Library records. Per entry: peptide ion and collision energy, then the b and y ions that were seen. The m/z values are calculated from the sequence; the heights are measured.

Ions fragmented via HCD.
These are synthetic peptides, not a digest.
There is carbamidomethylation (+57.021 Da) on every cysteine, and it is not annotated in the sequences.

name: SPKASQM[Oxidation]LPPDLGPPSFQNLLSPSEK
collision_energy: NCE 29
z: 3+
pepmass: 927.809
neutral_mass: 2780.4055
peakList:
  722.38: 1000  # y13++
  460.24: 425  # y4
  547.27: 350  # y5
  1346.70: 256  # y12
  956.49: 239  # b9
  1347.69: 215  # y25++
  1443.75: 189  # y13
  584.79: 170  # b11++
  913.47: 161  # y17++
  1338.67: 153  # b13
  750.89: 129  # y14++
  1500.77: 128  # y14
  660.36: 125  # y6
  185.09: 98  # b2
  1162.61: 88  # y10
  773.44: 78  # y7
  1281.65: 77  # b12
  478.75: 77  # b9++
  887.48: 74  # y8
  157.10: 67  # b3++
  1015.54: 67  # y9
  641.33: 65  # b12++
  807.43: 60  # y15++
  1168.57: 59  # b11
  147.11: 55  # y1
  673.85: 46  # y12++
  669.84: 45  # b13++
  1199.60: 40  # y22++
  363.19: 37  # y3
  1249.64: 36  # y11
  276.16: 29  # y2
  718.37: 27  # b14++
  581.81: 16  # y10++

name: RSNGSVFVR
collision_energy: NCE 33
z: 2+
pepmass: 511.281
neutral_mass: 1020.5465
peakList:
  175.12: 1000  # y1
  748.37: 602  # b7
  601.31: 541  # b6
  865.45: 481  # y8
  847.44: 356  # b8
  778.42: 154  # y7
  664.38: 124  # y6
  421.26: 51  # y3
  274.19: 45  # y2
  520.32: 44  # y4
  607.36: 40  # y5
  358.18: 39  # b3
  244.14: 23  # b2
  374.69: 21  # b7++
  415.20: 20  # b4

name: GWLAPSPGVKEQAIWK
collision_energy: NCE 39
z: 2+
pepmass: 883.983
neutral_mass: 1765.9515
peakList:
  244.11: 1000  # b2
  357.19: 216  # b3
  147.11: 197  # y1
  333.19: 132  # y2
  578.33: 98  # y10++
  1155.65: 71  # y10
  902.51: 60  # y7
  1339.74: 46  # y12
  621.85: 38  # y11++
  774.41: 33  # y6
  645.37: 28  # y5
  517.31: 25  # y4

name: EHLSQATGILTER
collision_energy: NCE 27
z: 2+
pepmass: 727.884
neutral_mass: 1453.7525
peakList:
  1075.57: 1000  # y10
  1188.66: 796  # y11
  267.11: 755  # b2
  380.19: 592  # b3
  860.48: 585  # y8
  789.45: 366  # y7
  988.54: 311  # y9
  663.36: 216  # y12++
  688.40: 205  # y6
  518.29: 172  # y4
  405.21: 142  # y3
  175.12: 95  # y1
  937.47: 73  # b9
  595.28: 71  # b5
  467.22: 70  # b4
  666.32: 63  # b6

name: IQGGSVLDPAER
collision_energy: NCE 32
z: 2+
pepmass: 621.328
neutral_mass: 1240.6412
peakList:
  472.25: 1000  # y9++
  472.25: 1000  # y4
  1000.51: 818  # y10
  242.15: 266  # b2
  700.36: 208  # y6
  587.28: 136  # y5
  799.43: 84  # y7
  943.48: 81  # y9
  175.12: 68  # y1
  886.46: 58  # y8
  299.17: 45  # b3
  1128.56: 25  # y11
  564.79: 22  # y11++
  356.19: 13  # b4
  542.29: 12  # b6
  770.40: 8  # b8
  443.22: 8  # b5
  304.16: 7  # y2
  375.20: 6  # y3
  655.38: 3  # b7

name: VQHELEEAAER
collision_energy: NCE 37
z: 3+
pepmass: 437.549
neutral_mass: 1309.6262
peakList:
  175.12: 1000  # y1
  446.24: 874  # y4
  375.20: 755  # y3
  575.28: 516  # y5
  494.24: 438  # b4
  365.19: 421  # b3
  304.16: 302  # y2
  304.16: 302  # b5++
  704.32: 161  # y6
  607.32: 136  # b5
  946.45: 81  # y8
  817.41: 75  # y7
  736.36: 75  # b6
  228.13: 46  # b2
  188.10: 26  # y3++
  247.62: 26  # b4++
  288.14: 21  # y5++
  223.62: 20  # y4++
  865.41: 17  # b7
  368.68: 15  # b6++
  542.26: 14  # y9++

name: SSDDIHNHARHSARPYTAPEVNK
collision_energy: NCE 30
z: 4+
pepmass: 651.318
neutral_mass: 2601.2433
peakList:
  748.35: 1000  # b20+++
  695.69: 980  # y18+++
  810.07: 684  # y21+++
  650.00: 403  # y17+++
  261.16: 393  # y2
  771.72: 365  # y20+++
  147.11: 363  # y1
  405.13: 319  # b4
  819.39: 313  # b22+++
  733.38: 263  # y19+++
  175.07: 260  # b2
  781.37: 248  # b21+++
  1008.97: 224  # b18++
  1122.02: 209  # b20++
  672.98: 202  # b18+++
  360.22: 178  # y3

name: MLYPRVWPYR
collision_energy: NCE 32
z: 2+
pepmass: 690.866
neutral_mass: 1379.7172
peakList:
  175.12: 1000  # y1
  245.13: 747  # b2
  1206.61: 387  # b9
  946.50: 368  # b7
  487.27: 364  # y7++
  435.24: 262  # y3
  720.38: 241  # y5
  621.31: 214  # y4
  568.80: 187  # y8++
  661.35: 156  # b5
  408.20: 104  # b3
  760.42: 92  # b6
  625.35: 81  # y9++
  973.54: 71  # y7
  522.28: 48  # b8++
  338.18: 37  # y2
  1043.55: 37  # b8

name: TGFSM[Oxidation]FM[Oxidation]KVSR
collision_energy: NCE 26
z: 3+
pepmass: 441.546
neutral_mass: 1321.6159
peakList:
  509.25: 1000  # y8++
  611.29: 998  # y10++
  582.78: 841  # y9++
  159.08: 352  # b2
  175.12: 163  # y1
  262.15: 145  # y2
  783.42: 138  # y6
  489.31: 130  # y4
  465.73: 123  # y7++
  361.22: 120  # y3
  636.35: 97  # y5
  392.21: 80  # y6++
  1017.49: 30  # y8
  306.14: 20  # b3

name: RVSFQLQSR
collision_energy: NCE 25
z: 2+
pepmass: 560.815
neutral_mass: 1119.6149
peakList:
  175.12: 1000  # y1
  964.52: 706  # y8
  859.48: 469  # b7
  618.34: 452  # b5
  731.42: 446  # b6
  946.51: 423  # b8
  865.45: 367  # y7
  490.28: 173  # b4
  473.76: 123  # b8++
  366.21: 119  # b6++
  256.18: 103  # b2
  262.15: 93  # y2
  309.67: 91  # b5++
  503.29: 81  # y4
  343.21: 80  # b3
  631.35: 77  # y5
  390.21: 72  # y3
  778.42: 64  # y6

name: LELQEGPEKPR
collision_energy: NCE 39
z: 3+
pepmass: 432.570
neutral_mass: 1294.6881
peakList:
  683.38: 1000  # y6
  812.43: 749  # y7
  272.17: 553  # y2
  400.27: 423  # y3
  626.36: 377  # y5
  243.13: 302  # b2
  342.20: 221  # y6++
  529.31: 176  # y4
  313.68: 175  # y5++
  175.12: 165  # y1
  940.48: 150  # y8
  470.75: 38  # y8++
  406.72: 38  # y7++
  527.29: 34  # y9++

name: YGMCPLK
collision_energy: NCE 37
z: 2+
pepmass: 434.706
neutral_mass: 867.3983
peakList:
  357.25: 1000  # y3
  147.11: 483  # y1
  705.34: 377  # y6
  517.28: 327  # y4
  260.20: 199  # y2
  221.09: 153  # b2
  648.32: 71  # y5